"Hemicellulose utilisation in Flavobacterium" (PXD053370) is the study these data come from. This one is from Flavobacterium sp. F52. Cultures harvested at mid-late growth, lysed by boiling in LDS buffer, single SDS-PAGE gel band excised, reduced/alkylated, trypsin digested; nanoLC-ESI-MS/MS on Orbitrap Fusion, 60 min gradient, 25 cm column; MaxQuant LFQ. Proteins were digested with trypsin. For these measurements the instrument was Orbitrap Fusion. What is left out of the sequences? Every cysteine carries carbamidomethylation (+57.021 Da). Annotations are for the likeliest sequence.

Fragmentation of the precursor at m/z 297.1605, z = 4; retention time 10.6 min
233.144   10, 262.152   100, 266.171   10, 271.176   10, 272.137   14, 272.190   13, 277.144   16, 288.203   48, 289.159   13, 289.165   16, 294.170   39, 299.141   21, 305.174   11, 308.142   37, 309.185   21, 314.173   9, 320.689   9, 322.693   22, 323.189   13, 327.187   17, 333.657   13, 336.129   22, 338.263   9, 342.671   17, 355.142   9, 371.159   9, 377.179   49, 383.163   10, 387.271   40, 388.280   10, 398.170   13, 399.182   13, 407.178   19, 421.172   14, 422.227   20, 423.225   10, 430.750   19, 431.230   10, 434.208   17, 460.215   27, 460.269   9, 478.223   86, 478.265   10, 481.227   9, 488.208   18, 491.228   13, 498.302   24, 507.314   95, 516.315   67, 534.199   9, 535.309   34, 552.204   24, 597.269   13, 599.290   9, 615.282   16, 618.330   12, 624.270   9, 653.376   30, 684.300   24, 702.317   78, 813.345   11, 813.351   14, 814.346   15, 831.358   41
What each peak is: 262.152 is y2, 299.141 is y5-H2O 2+, 308.142 is y5 2+, 377.179 is y3, 407.178 is y7-H2O 2+, 460.215 is y4-H2O, 478.223 is y4, 597.269 is y5-H2O, 615.282 is y5, 684.300 is y6-H2O, 702.317 is y6, 813.351 is y7-H2O, 814.346 is y7-NH3, 831.358 is y7
Peptide call: IKIESHTDSR [secure, 99%]
PTMs: none
Chemical formula: C49H84N16O18
Theoretical neutral mass: 1184.6149 Da
Intensity explained: 37%
Observed mass: 1184.613 Da
Residues the ladder does not order: I1-I3, S9-R10
Apparently also in the isolation window: RHQLHEVIR [z=4] - 288.203 is y2, 387.271 is y3, 422.227 is b3, 516.315 is y4, 535.309 is b4, 653.376 is y5